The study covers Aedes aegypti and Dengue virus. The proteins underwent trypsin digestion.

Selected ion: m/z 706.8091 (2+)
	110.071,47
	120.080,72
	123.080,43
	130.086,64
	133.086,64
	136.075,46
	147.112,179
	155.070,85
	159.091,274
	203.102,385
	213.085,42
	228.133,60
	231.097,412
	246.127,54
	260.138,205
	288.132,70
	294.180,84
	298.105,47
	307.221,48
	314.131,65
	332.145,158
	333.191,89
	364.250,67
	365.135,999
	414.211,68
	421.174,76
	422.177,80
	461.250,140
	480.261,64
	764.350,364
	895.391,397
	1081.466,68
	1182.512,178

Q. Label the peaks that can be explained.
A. 147.112 y1 +K, 333.191 y2 +W, 461.250 y4 +GA, 764.350 y7 +SSE, 895.391 y8 +M, 1081.466 y9 +W, 1182.512 y10 +T, 231.097 b2 +TE, 332.145 b3 +T, 130.086 y1-NH3, 213.085 b2-H2O, 314.131 b3-H2O, 203.102 a2, 260.138 int. TW-CO, 288.132 int. TW, 159.091 immonium W

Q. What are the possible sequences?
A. TETWMSSEGAWK (99%)

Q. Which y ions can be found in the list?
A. y1, y2, y4, y7, y8, y9 and y10.

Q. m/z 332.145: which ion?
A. Ion: b3. m/z: 332.145. Corresponds to the first 3 residues (TET), charge 1+.